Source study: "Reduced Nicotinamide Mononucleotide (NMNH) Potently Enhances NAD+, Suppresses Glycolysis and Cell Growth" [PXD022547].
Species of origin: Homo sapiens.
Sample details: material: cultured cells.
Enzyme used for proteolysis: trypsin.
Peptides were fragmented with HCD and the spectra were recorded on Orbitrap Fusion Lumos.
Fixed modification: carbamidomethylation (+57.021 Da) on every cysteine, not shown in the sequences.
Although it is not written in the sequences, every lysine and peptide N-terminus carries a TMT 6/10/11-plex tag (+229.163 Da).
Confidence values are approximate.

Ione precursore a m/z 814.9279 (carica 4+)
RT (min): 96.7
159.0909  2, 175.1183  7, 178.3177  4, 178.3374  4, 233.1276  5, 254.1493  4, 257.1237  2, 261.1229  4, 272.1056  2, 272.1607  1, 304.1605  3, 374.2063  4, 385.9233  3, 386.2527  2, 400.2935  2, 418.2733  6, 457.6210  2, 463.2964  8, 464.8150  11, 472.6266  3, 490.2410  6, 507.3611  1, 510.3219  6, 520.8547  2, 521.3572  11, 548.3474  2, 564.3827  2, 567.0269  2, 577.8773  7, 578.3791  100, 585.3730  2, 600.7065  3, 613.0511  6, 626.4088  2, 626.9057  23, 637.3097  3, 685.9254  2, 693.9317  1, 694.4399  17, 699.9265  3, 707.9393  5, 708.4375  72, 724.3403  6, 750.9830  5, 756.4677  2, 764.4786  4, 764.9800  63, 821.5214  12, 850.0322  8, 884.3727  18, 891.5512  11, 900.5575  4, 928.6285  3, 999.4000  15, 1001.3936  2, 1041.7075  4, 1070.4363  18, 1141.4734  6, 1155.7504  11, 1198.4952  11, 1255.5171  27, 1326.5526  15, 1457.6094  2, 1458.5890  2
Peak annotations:
175.1183 y_1+
304.1605 y_2+
490.2410 y_3+
637.3097 y_4+
724.3403 y_5+
884.3727 y_6+
999.4000 y_7+
1070.4363 y_8+
1141.4734 y_9+
1198.4952 y_10+
1255.5171 y_11+
1326.5526 y_12+
400.2935 b_3++
928.6285 b_4+
464.8150 b_4++
1041.7075 b_5+
521.3572 b_5++
1155.7504 b_6+
578.3791 b_6++
626.9057 b_7++
708.4375 b_8++
764.9800 b_9++
821.5214 b_10++
850.0322 b_11++
900.5575 b_12++
699.9265 b_8-NH3++
756.4677 b_9-NH3++
891.5512 b_12-H2O++
233.1276 int PY-CO
254.1493 int LGT-H2O
257.1237 int AGGA
261.1229 int PY
272.1607 int LGT
374.2063 int PYL
159.0909 imm. W
Peptide matches:
  KVIEINPYLLGTMAGGAADCSFWER - 99%
Chemical formula: C141[13C]8H232N34[15N]2O41S2
Calculated monoisotopic mass: 3255.6826 Da
Mass error: -0.0 ppm
Intensity explained: 82%
Cleavages seen: 22 of 24
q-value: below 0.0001
Species: Homo sapiens
Precursor neutral mass: 3255.682 Da